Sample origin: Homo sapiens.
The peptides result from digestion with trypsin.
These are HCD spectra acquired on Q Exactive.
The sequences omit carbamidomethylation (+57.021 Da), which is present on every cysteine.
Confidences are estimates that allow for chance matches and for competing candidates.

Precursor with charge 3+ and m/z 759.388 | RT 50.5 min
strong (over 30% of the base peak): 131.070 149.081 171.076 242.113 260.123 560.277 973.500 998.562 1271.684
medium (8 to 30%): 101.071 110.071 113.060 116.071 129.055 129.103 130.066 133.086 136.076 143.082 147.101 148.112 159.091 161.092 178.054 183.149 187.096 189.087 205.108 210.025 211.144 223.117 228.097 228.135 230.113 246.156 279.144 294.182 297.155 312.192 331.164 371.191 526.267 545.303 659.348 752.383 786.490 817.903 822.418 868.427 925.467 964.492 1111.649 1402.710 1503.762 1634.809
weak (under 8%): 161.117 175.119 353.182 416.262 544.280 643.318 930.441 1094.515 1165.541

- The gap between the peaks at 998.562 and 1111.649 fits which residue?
  Between the peaks lies a gap of 113.087, matching leucine or isoleucine (L/I), for which the residue mass is 113.084.

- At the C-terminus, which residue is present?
  It is arginine (R).

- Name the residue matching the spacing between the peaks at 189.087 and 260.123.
  Measured gap 71.036 versus residue mass 71.037: a match to alanine (A).

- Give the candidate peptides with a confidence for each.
  STAAPLTMTMCLPDLKEIQR - 0.99

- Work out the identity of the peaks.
  y1+ = 175.119, y3+ = 416.262, y4+ = 545.303, y6+ = 786.490, y8+ = 998.562, y9+ = 1111.649, y10+ = 1271.684, y11+ = 1402.710, y12+ = 1503.762, y12++ = 752.383, y13+ = 1634.809, y13++ = 817.903, y14++ = 868.427, y16++ = 973.500, b2+ = 189.087, b3+ = 260.123, b4+ = 331.164, y16-H2O++ = 964.492, b2-H2O+ = 171.076, b3-H2O+ = 242.113, a2+ = 161.092, internal AA = 143.082, internal PL-CO = 183.149, internal PL = 211.144, internal PLT-H2O = 294.182, internal PLT = 312.192, internal EIQ-H2O = 353.182, internal EIQ = 371.191, internal PLTMT = 544.280, immonium Q = 101.071

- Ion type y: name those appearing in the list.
  y1, y3, y4, y6, y8, y9, y10, y11, y12, y13, y14 and y16.

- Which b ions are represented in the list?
  b2, b3 and b4.